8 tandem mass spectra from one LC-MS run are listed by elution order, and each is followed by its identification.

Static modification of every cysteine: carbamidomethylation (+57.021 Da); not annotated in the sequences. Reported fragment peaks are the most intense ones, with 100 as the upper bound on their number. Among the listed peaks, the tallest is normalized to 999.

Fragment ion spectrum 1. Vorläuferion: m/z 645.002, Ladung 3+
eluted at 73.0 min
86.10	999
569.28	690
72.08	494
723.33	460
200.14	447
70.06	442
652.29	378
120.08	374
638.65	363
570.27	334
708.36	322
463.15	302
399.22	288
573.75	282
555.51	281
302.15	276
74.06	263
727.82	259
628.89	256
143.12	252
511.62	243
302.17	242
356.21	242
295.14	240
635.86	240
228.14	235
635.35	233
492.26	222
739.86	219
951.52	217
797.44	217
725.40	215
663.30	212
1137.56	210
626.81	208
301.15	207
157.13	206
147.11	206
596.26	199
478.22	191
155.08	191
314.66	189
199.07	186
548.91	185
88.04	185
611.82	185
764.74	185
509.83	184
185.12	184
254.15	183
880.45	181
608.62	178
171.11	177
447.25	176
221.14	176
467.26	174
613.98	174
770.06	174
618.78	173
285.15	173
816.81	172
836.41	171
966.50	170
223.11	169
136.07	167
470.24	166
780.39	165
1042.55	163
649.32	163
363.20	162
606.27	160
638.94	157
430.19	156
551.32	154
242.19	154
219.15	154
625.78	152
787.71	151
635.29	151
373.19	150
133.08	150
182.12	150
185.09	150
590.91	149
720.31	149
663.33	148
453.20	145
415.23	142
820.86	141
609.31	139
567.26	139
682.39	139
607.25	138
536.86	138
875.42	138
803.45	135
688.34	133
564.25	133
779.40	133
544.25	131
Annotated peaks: 70.06 imm(P), 72.08 imm(V), 74.06 y1 2+, 86.10 imm(L/I), 120.08 imm(F), 147.11 y1, 200.14 a2, 228.14 b2, 302.15 internal-PGF, 302.17 y3-NH3, 373.19 internal-APGF, 415.23 internal-PGFI, 569.28 y11 2+, 609.31 b6-NH3, 652.29 y6, 708.36 b7-NH3, 723.33 y7, 725.40 b7, 779.40 b8-NH3, 836.41 y8, 1137.56 y11
Putative IDs:
1. NINVNAVAPGFIASDMTAK | good
Explained intensity: 32%
Order not shown by the fragments: N1-I2, N3-V7, P9-F11, S14-A18

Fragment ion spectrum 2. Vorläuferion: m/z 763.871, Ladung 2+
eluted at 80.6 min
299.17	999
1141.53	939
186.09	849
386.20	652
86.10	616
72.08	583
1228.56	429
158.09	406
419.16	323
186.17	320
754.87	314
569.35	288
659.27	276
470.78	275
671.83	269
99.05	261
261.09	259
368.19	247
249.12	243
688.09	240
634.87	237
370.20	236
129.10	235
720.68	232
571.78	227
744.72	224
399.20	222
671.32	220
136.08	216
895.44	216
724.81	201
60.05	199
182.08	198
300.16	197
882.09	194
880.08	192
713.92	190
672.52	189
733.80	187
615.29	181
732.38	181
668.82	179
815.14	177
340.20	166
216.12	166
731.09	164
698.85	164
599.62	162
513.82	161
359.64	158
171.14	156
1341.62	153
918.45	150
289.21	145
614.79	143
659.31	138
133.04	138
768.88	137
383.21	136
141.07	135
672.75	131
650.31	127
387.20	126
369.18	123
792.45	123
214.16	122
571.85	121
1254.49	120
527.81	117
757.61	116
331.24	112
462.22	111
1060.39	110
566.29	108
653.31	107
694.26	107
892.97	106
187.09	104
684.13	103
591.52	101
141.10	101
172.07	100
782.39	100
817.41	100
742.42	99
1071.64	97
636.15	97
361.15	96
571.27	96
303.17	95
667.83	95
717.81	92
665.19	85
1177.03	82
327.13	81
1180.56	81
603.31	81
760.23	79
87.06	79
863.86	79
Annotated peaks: 86.10 imm(L/I), 87.06 a1, 158.09 a2, 186.09 b2, 187.09 b2 iso1, 299.17 b3, 368.19 b4-H2O, 369.18 b4-NH3, 386.20 b4, 571.27 y9 2+, 614.79 y10 2+, 615.29 y10 2+ iso1, 671.32 y11 2+, 754.87 precursor-H2O 2+, 782.39 y6, 1141.53 y9, 1228.56 y10, 1341.62 y11
Putative IDs:
1. NALSPDFFSEFPR | good
Explained intensity: 33%
Order not shown by the fragments: N1-A2, P5-F7, F8-R13

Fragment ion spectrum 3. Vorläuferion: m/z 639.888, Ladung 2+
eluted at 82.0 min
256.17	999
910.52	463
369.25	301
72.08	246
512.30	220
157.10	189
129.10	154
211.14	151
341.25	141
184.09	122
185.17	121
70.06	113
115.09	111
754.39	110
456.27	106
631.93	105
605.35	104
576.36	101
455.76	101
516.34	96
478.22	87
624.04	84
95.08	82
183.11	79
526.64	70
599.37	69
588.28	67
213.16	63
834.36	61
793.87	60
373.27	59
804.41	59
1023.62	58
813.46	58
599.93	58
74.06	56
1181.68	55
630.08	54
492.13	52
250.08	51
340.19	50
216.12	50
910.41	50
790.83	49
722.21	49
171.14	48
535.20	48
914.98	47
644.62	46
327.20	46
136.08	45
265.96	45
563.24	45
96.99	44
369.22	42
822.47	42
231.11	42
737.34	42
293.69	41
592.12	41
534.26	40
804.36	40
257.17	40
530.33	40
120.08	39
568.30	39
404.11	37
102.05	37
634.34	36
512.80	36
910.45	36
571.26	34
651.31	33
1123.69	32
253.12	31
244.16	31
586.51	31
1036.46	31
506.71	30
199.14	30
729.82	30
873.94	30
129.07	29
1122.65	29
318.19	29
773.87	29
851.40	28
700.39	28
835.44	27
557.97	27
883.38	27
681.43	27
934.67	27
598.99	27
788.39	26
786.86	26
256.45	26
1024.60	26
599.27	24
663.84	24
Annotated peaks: 70.06 imm(P), 72.08 imm(V), 102.05 imm(E), 129.10 a2, 157.10 b2, 199.14 internal-VV, 211.14 internal-LP, 256.17 b3, 340.19 internal-PEI, 341.25 a4, 369.25 b4, 373.27 y3, 455.76 y8 2+, 456.27 y8 2+ iso1, 512.30 y9 2+, 599.37 y5, 681.43 y6-NH3, 813.46 y7, 910.52 y8, 1023.62 y9, 1122.65 y10
Putative IDs:
1. GVVLPDVPEILK | good
Explained intensity: 48%
Order not shown by the fragments: G1-V2, D6-V7, P8-E9, I10-K12

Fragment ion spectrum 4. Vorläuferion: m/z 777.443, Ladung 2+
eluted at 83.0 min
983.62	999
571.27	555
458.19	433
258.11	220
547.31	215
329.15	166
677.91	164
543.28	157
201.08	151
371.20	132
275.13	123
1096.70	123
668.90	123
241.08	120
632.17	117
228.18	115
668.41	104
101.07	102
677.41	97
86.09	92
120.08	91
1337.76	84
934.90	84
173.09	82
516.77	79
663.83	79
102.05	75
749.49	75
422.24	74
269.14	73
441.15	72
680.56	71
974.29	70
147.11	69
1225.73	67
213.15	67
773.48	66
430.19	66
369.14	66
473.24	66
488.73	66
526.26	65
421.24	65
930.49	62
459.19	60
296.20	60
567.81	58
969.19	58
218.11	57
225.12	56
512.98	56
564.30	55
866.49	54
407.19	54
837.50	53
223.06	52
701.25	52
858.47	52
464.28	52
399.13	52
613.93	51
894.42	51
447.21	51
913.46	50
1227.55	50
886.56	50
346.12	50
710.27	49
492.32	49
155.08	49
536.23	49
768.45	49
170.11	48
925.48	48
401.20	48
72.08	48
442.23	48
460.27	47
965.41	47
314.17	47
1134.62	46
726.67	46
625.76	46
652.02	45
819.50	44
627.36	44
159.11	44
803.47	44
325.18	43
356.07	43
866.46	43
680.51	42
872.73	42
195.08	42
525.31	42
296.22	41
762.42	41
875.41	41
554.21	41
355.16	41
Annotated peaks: 86.09 imm(L/I), 101.07 imm(Q), 173.09 a2, 201.08 b2, 314.17 internal-AEL, 329.15 b3, 371.20 internal-QEL, 458.19 b4, 460.27 y4, 492.32 y9 2+, 543.28 a5, 547.31 y5, 571.27 b5, 668.41 y12-H2O 2+, 668.90 y12-NH3 2+, 677.41 y12 2+, 768.45 precursor-H2O 2+, 773.48 y7, 886.56 y8, 983.62 y9, 1096.70 y10, 1225.73 y11
Putative IDs:
1. AEQELPLILSAELK | firm
Explained intensity: 45%
Order not shown by the fragments: A1-E2, A11-K14

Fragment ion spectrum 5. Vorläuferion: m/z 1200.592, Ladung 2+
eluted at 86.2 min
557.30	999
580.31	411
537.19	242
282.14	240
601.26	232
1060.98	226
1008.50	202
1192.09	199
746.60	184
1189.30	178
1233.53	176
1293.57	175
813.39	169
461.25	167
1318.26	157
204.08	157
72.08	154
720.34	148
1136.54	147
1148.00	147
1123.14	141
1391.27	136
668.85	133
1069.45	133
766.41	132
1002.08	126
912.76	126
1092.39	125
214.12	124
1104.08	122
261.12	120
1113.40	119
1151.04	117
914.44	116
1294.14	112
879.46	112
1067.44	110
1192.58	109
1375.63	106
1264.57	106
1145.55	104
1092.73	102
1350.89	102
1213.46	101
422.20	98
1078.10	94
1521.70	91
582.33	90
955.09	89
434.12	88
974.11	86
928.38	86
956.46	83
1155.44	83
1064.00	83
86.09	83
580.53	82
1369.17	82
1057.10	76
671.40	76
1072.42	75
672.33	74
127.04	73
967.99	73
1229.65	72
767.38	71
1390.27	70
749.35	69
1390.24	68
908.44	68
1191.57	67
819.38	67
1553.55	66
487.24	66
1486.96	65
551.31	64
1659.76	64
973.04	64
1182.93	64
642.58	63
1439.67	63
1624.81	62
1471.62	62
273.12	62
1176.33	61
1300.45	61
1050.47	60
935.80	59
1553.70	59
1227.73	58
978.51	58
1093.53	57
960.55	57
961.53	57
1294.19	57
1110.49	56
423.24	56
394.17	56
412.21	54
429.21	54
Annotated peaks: 72.08 imm(V), 282.14 b3, 429.21 internal-WIE, 557.30 y5, 580.31 b6, 672.33 y6, 749.35 b7-NH3, 879.46 b8, 956.46 y8, 1008.50 b9, 1093.53 y9, 1136.54 y20-NH3 2+, 1191.57 precursor-H2O 2+, 1192.09 precursor-NH3 2+, 1293.57 y11, 1375.63 y12-NH3, 1521.70 y13
Putative IDs:
1. [-17.0265]-QAVANLWIEVEAHHFDPNAQK | good
Explained intensity: 28%
Order not shown by the fragments: Q1-V3, A4-L6, W7-I8, E11-A12, H14-F15, P17-K21

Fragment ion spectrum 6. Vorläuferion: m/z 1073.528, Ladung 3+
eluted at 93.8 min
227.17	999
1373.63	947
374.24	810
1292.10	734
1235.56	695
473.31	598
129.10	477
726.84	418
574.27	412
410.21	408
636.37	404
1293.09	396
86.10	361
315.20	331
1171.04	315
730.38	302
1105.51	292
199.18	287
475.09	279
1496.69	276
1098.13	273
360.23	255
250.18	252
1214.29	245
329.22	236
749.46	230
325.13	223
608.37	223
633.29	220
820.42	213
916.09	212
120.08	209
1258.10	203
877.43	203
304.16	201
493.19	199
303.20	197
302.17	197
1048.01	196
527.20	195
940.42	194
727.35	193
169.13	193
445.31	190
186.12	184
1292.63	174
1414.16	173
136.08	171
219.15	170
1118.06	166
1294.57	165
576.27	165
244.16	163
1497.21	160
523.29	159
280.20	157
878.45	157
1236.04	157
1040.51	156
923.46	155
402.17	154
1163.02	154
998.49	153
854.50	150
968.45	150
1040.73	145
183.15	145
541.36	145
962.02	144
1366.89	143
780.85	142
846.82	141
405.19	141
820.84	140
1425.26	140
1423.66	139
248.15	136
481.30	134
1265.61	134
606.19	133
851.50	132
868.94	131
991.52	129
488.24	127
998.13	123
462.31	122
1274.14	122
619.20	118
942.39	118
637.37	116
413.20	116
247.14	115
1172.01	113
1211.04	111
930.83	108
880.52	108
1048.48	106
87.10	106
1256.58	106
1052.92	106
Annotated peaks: 86.10 imm(L/I), 120.08 imm(F), 129.10 y1-H2O, 136.08 imm(Y), 186.12 internal-GK, 199.18 a2, 219.15 internal-FV-CO, 227.17 b2, 244.16 y2, 247.14 internal-FV, 315.20 y3, 374.24 b3, 410.21 internal-FVY, 413.20 y4-NH3, 445.31 a4, 473.31 b4, 523.29 internal-IFVY, 574.27 y6, 576.27 y11-H2O 2+, 636.37 b5, 730.38 y8, 749.46 b6, 868.94 y17 2+, 877.43 y9, 923.46 b16-H2O 2+, 991.52 b8-H2O, 998.13 y27 3+, 1040.51 y10, 1048.01 y20 2+, 1105.51 y21 2+, 1171.04 y22 2+, 1235.56 y23 2+, 1256.58 y12, 1292.10 y24 2+, 1373.63 y25 2+, 1414.16 y26-H2O 2+, 1496.69 y27 2+
Putative IDs:
1. LIFVYIEMDNEDVGKPVSEYFGVSGDAPK | firm
Explained intensity: 52%
Order not shown by the fragments: N10-D12, V13-V17, S18-E19, G22-V23, S24-D26, P28-K29

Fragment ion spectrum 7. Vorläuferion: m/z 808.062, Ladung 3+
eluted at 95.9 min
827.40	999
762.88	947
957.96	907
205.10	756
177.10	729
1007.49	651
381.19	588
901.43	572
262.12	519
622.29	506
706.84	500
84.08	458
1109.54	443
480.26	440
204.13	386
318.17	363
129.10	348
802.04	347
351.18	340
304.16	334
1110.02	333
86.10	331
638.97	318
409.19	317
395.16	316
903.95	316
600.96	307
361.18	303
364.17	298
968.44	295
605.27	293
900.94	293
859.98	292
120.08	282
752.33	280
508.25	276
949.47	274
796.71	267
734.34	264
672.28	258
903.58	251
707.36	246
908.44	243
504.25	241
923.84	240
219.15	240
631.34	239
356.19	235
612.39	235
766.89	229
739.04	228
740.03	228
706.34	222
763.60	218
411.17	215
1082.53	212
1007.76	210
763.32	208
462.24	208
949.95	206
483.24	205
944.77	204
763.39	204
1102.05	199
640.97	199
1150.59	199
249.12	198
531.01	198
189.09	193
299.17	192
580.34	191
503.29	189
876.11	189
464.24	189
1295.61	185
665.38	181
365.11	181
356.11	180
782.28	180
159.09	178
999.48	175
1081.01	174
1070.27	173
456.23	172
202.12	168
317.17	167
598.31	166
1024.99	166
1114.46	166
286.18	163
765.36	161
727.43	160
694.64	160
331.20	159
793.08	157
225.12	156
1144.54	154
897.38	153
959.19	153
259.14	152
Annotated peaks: 86.10 imm(L/I), 120.08 imm(F), 177.10 a2, 204.13 y2, 205.10 b2, 262.12 b3, 299.17 internal-ALN, 304.16 internal-GFV, 318.17 y3, 356.19 internal-ALNG, 361.18 internal-FVN, 381.19 a4, 409.19 b4, 480.26 a5, 508.25 b5, 598.31 y12 2+, 605.27 b6-NH3, 622.29 b6, 631.34 y6, 706.34 y14 2+, 740.03 y21 3+, 752.33 b7-NH3, 762.88 y15 2+, 802.04 precursor-H2O 3+, 827.40 y16 2+, 900.94 y17 2+, 901.43 y17 2+ iso1, 957.96 y18 2+, 1007.49 y19 2+, 1081.01 y20 2+, 1109.54 y21 2+, 1110.02 b21 2+
Putative IDs:
1. GFGFVNFELTDDAAHAVEALNGK | firm
Explained intensity: 48%
Order not shown by the fragments: G1-F2, T10-D11, D12-V17, E18-L20, G22-K23

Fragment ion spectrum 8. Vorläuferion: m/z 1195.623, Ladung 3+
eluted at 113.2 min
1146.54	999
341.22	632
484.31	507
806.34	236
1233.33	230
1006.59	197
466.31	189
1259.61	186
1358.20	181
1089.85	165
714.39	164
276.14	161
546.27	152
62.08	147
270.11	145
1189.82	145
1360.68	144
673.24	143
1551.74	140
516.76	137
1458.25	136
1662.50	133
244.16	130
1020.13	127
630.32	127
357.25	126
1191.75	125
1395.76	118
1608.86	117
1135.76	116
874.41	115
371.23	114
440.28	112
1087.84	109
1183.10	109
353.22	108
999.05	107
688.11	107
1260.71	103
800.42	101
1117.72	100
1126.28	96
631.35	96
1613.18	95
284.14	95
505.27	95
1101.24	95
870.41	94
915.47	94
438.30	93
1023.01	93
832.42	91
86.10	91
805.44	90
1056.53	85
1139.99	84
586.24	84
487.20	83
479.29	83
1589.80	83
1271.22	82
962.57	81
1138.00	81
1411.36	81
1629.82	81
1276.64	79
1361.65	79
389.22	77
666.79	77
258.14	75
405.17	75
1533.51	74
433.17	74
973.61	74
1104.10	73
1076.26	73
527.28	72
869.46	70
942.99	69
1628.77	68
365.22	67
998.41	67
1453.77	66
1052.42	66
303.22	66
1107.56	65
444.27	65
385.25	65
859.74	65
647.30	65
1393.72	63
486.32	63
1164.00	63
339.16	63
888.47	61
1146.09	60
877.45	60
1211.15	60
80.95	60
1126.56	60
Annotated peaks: 86.10 imm(L/I), 270.11 internal-PDG, 341.22 y3, 353.22 b4-H2O, 365.22 internal-IPGP, 371.23 b4, 389.22 internal-FQI, 433.17 internal-PDGY, 466.31 b5-H2O, 484.31 b5, 630.32 y11 2+, 714.39 y6, 877.45 y7, 915.47 y16 2+, 1006.59 b11, 1146.54 y10, 1259.61 y11, 1360.68 y12, 1395.76 b14, 1608.86 b17
Putative IDs:
1. LVGTIPGPIGTPYEGGVFQIDITLPDGYPFEPPK | good
Explained intensity: 35%
Order not shown by the fragments: L1-T4, P6-T11, P12-E14, G15-V17, Q19-I22, P25-G27, P29-E31, P32-K34

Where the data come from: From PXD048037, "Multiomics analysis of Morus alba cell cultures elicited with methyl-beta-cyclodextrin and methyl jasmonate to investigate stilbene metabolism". Sample origin: Morus alba. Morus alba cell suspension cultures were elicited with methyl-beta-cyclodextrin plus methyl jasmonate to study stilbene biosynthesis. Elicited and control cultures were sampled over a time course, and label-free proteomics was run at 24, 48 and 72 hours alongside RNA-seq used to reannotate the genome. Sample details: material: suspension culture cells; extract: total protein, phenol extraction, tryptic digest; time: 72 h. Cleavage enzyme: trypsin. Run on 6550 iFunnel Q-TOF LC/MS, fragmented with CID.